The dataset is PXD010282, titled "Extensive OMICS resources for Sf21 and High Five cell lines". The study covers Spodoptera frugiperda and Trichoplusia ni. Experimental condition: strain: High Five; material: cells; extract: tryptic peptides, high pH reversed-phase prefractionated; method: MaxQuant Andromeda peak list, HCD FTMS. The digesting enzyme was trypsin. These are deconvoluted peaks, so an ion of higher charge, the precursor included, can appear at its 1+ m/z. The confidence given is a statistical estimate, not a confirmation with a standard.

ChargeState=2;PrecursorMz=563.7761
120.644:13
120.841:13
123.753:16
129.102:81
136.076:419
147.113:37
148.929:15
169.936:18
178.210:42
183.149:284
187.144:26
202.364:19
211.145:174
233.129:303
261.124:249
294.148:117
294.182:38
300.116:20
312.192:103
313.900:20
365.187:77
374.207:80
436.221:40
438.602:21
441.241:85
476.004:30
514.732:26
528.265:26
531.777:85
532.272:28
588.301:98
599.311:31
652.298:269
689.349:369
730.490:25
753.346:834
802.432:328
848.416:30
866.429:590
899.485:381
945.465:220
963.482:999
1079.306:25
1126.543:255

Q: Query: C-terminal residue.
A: K, lysine.

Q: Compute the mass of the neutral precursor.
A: Mass (neutral) 1125.538 Da, computed as (m/z − 1.00728) × 2.

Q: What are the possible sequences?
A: YPLTSEAAM[+15.9949]K (99%)

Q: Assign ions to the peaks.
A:
y9 963.482
y7 753.346
y8 866.429
Imm-Y 136.076
y9-CH4SO 899.485
y7-CH4SO 689.349
y8-CH4SO 802.432
a2 233.129
int(PL-CO) 183.149
y6 652.298
precursor 1126.543
b2 261.124
y9-H2O 945.465
int(PL) 211.145
y2 294.148
int(PLT) 312.192
y6-CH4SO 588.301
precursor-CH4SO^2 531.777
y1-H2O 129.102
b3 374.207
y3 365.187
y4 436.221
int(PLT-H2O) 294.182
y1 147.113
y8-H2O 848.416
int(PLTSE) 528.265

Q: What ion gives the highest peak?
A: The identity of the m/z 963.482 peak is y9: the last 9 residues (PLTSEAAMK), charge 1+.

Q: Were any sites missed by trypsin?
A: Missed sites: 0.